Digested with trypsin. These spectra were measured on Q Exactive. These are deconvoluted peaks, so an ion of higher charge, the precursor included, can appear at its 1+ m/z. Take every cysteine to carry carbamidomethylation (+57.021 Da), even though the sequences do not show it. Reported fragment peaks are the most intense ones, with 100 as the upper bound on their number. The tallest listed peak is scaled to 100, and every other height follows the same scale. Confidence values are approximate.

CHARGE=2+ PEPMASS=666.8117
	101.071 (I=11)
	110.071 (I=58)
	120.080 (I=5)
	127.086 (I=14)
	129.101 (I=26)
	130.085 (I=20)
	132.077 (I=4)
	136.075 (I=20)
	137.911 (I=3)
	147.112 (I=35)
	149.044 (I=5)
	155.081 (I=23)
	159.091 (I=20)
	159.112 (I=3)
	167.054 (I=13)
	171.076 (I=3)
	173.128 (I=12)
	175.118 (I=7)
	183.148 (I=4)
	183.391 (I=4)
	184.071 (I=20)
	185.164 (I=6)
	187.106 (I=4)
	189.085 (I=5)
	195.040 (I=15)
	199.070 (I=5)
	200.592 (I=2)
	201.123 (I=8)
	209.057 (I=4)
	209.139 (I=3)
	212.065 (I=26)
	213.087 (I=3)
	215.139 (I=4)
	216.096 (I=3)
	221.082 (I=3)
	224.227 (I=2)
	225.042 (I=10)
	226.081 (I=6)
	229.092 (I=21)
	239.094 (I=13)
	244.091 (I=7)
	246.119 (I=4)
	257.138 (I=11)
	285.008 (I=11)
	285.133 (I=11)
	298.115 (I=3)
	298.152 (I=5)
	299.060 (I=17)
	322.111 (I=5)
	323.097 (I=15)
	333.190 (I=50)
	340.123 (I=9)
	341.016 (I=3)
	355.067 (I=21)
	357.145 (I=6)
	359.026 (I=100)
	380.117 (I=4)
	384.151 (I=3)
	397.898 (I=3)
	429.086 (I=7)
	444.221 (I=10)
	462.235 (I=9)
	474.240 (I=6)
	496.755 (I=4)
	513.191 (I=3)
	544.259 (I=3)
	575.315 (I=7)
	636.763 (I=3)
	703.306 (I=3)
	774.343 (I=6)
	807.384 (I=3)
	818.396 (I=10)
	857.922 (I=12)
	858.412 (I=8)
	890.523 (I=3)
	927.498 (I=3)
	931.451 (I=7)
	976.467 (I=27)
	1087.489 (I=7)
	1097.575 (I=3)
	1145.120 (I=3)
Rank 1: NNQGTNELEWK
Est. probability: 99%
Matched intensity: 34%; Bonds covered: 7 of 10; Observed mass: 1331.609 Da
Peak labels: Q immonium = 101.071, y1-H2O = 129.101, y1-NH3 = 130.085, y1 = 147.112, W immonium = 159.091, b2-NH3 = 212.065, b2 = 229.092, y2 = 333.190, b3-NH3 = 340.123, b3 = 357.145, y3-H2O = 444.221, y3 = 462.235, y9-NH3^2 = 544.259, y4 = 575.315, y6 = 818.396, y8 = 976.467, y9-NH3 = 1087.489